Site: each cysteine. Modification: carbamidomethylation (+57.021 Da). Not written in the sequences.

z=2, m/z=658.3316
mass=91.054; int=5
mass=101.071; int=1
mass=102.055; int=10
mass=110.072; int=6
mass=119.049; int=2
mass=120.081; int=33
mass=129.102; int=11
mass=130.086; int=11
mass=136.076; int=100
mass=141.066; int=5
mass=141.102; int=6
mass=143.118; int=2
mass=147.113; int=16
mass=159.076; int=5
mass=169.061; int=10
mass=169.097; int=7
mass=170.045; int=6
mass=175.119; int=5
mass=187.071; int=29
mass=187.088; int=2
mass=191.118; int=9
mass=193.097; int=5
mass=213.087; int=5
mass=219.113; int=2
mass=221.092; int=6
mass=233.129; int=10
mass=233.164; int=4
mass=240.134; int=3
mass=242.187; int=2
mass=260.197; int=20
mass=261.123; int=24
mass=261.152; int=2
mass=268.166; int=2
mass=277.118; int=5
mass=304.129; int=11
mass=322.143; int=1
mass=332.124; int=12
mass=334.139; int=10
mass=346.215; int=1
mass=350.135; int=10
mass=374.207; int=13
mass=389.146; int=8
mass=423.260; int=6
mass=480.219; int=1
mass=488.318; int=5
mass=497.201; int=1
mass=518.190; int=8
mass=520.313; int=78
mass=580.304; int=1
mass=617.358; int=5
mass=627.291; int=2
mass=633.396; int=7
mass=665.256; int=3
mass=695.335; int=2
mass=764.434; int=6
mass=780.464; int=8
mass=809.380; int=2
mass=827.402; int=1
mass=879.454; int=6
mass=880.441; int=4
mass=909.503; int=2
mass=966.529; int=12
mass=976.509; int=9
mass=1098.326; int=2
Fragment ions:
y1 +K	147.113
y2 +I	260.197
y3 +Y	423.260
y4 +P	520.313
y5 +I	633.396
y6 +F	780.464
y7 +E	909.503
y8 +G	966.529
b2 +EG	187.071
b3 +Y	350.135
y1-H2O	129.102
y1-NH3	130.086
y2-H2O	242.187
b2-H2O	169.061
b3-H2O	332.124
b4-H2O	389.146
b5-H2O	518.190
b6-H2O	665.256
a1	102.055
a2	159.076
a3	322.143
internal GY-CO	193.097
internal GY	221.092
internal PY-CO	233.129
internal PY	261.123
internal EF	277.118
internal GEF	334.139
internal IPY	374.207
internal YGEF	497.201
imm F	120.081
imm Y	136.076
First choice: EGYGEFIPYIK, secure, 99%
Modified residues: none
Calculated monoisotopic mass: 1314.6496 Da
Protein match: Peptide methionine sulfoxide reductase MsrA/MsrB (msrAB, O25011)
Species: Helicobacter pylori

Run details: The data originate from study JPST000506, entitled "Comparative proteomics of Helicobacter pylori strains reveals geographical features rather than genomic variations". Sample details: organism: Helicobacter pylori. Protein cleavage by trypsin.